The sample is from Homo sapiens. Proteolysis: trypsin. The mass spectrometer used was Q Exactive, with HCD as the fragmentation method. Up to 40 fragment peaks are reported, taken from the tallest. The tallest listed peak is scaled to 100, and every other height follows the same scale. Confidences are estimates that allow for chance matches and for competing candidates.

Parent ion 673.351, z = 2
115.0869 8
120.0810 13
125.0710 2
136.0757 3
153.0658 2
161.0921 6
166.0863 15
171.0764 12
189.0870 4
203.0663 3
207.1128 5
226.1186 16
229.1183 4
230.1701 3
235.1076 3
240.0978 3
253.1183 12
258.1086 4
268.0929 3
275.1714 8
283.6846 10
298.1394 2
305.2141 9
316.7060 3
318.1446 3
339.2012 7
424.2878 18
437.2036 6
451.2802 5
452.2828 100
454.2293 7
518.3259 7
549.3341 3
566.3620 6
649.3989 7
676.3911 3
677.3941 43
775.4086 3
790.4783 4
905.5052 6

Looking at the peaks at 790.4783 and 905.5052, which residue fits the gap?
The gap equals 115.0269 and corresponds to aspartate (D), which has a residue mass of 115.0269.

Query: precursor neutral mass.
Taking the proton mass 1.00728 off the m/z and then multiplying by 2 gives 1344.687 Da.

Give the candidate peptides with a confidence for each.
* (tmtpro)-FPQLDSTSF, probability 0.99

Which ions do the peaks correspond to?
immonium F 120.0810 | ST-CO internal 161.0921 | y1 166.0863 | ST-H2O internal 171.0764 | ST internal 189.0870 | DS internal 203.0663 | PQ internal 226.1186 | LD internal 229.1183 | y2-H2O 235.1076 | y2 253.1183 | whole tag 305.2141 | PQL internal 339.2012 | a1 424.2878 | b1 452.2828 | PQLD internal 454.2293 | b2 549.3341 | a3 649.3989 | b3 677.3941 | b4 790.4783 | b5 905.5052

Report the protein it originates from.
Fatty acid synthase (FASN, P49327), residues 1712 to 1720.

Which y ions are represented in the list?
y1 and y2.

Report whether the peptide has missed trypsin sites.
Missed cleavages: none.